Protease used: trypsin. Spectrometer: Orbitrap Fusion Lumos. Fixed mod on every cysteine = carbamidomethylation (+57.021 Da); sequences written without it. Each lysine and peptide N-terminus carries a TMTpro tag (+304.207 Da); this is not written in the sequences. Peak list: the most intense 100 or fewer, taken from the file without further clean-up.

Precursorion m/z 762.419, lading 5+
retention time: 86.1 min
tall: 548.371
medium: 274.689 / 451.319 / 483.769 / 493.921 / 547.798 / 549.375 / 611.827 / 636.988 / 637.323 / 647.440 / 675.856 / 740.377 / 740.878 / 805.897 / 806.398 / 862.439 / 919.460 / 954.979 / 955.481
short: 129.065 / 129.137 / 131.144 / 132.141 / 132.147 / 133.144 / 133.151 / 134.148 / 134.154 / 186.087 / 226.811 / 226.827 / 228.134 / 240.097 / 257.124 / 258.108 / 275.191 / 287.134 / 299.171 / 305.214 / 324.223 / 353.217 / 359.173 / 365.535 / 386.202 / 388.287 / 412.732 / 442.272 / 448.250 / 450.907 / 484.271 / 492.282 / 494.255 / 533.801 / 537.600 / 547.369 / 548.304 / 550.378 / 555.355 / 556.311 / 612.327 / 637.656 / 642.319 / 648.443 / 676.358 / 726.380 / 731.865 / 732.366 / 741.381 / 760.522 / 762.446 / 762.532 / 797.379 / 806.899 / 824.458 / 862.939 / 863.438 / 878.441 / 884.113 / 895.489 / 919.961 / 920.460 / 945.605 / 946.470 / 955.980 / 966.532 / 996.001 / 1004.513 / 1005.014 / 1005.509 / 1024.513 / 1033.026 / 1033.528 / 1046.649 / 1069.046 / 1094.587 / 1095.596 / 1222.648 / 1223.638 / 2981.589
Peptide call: HIGPDAAQQQEMLNAVGAQSLNALTGQIVPK (prob. 99%)
Modified residues: only the fixed ones
Matched intensity: 82%
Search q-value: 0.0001
Peak assignments: int(GA) = 129.065, reporter = 129.137, reporter = 131.144, reporter = 132.141, reporter = 132.147, reporter = 133.144, reporter = 133.151, reporter = 134.148, reporter = 134.154, int(NA) = 186.087, int(LN) = 228.134, int(QE-18) = 240.097, int(QQ) = 257.124, int(QE) = 258.108, y2(2+) = 274.689, y2(2+) 13C = 275.191, int(AQS) = 287.134, int(LNA) = 299.171, tag ion = 305.214, y3(2+) = 324.223, int(MLN) = 359.173, int(SLNA) = 386.202, b5(2+) = 412.732, b1 = 442.272, b6(2+) = 448.250, y1 = 451.319, b7(2+) = 483.769, b7(2+) 13C = 484.271, b8(2+) = 547.798, b8(2+) 13C = 548.304, y2 = 548.371, y2 13C = 549.375, y2 13C2 = 550.378, b2 = 555.355, b9(2+) = 611.827, b9(2+) 13C = 612.327, y3 = 647.440, y3 13C = 648.443, b10(2+) = 675.856, b10(2+) 13C = 676.358, b11-17(2+) = 731.865, b11-17(2+) 13C = 732.366, b11(2+) = 740.377, b11(2+) 13C = 740.878, b11(2+) 13C2 = 741.381, y4 = 760.522, b12-17(2+) = 797.379, b12(2+) = 805.897, b12(2+) 13C = 806.398, b12(2+) 13C2 = 806.899, b5 = 824.458, b13(2+) = 862.439, b13(2+) 13C = 862.939, b13(2+) 13C2 = 863.438, b6 = 895.489, b14(2+) = 919.460, b14(2+) 13C = 919.961, b14(2+) 13C2 = 920.460, y6 = 945.605, b15-17(2+) = 946.470, b15(2+) = 954.979, b15(2+) 13C = 955.481, b15(2+) 13C2 = 955.980, b7 = 966.532, b16-17(2+) = 996.001, b16(2+) = 1004.513, b16(2+) 13C = 1005.014, b16(2+) 13C2 = 1005.509, b17-17(2+) = 1024.513, b17(2+) = 1033.026, b17(2+) 13C = 1033.528, y7 = 1046.649, b8 = 1094.587, b8 13C = 1095.596, b9 = 1222.648